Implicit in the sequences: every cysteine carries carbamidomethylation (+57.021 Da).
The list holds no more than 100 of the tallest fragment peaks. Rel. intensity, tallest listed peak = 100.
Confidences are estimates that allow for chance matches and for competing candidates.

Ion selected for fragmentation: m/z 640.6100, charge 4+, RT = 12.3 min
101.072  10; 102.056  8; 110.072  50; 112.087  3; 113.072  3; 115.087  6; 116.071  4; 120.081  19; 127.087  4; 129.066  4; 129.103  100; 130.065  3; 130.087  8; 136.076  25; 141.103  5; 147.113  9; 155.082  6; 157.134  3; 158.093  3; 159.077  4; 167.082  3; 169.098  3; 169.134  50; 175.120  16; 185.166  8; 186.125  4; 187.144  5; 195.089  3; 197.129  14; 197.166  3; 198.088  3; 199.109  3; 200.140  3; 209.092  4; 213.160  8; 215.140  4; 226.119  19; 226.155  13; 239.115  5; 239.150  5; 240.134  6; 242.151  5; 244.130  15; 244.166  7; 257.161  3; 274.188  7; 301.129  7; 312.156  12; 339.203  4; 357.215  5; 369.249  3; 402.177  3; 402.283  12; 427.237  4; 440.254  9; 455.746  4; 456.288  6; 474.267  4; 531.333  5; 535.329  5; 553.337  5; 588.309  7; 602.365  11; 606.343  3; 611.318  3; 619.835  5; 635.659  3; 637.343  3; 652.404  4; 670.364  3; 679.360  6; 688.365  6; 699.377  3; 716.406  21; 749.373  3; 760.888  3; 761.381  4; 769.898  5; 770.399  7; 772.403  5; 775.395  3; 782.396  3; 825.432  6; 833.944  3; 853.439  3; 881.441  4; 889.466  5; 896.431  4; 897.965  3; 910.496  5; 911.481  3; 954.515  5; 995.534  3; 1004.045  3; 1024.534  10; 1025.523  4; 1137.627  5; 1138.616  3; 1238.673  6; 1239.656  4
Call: PVDKIVLQKYHTINGHNAEVRK (confidence 0.99)
Share of listed intensity explained: 69%
Residues whose order the peaks leave open: P1-V2, V20-R21
Assigned peaks: y1-H2O at 129.103, a2 at 169.134, imm H at 110.072, imm Y at 136.076, y6 at 716.406, int(DK) at 244.130, b2 at 197.129, y3 at 402.283, b3 at 312.156, y5 at 602.365, imm Q at 101.072, y9 at 1024.534, b4 at 440.254, y1 at 147.113, y1-NH3 at 130.087, int(IV-CO) at 185.166, int(IV) at 213.160, imm E at 102.056, y13++ iso1 at 770.399, int(YH) at 301.129, y12++ at 688.365, y11 at 1238.673, y12-H2O++ at 679.360, y14-NH3++ at 825.432, y8 at 910.496, b5-H2O at 535.329, b5 at 553.337, y13++ at 769.898, y10 at 1137.627, y16++ at 954.515, y15-NH3++ at 889.466, int(DKI) at 357.215, y11++ at 619.835, int(LQ) at 242.151, y4 at 531.333, int(TI-CO) at 187.144, int(HT) at 239.115, y13-NH3++ at 761.381, b6 at 652.404, int(TI) at 215.140, y7++ at 427.237, y8++ at 455.746, y6-NH3 at 699.377, y17++ at 1004.045, y14++ at 833.944, y17-NH3++ at 995.534, int(GH) at 195.089, int(YHT) at 402.177, imm R-NH3 at 112.087, y11-NH3++ at 611.318, y13-H2O++ at 760.888, y15++ at 897.965, y4-H2O++ at 257.161

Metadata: Biological source: Homo sapiens. Sample conditions: material: peripheral blood mononuclear cells; treatment: untreated control; extract: nuclear proteins; method: Q Exactive LC-MS/MS. The spectra were recorded with HCD fragmentation.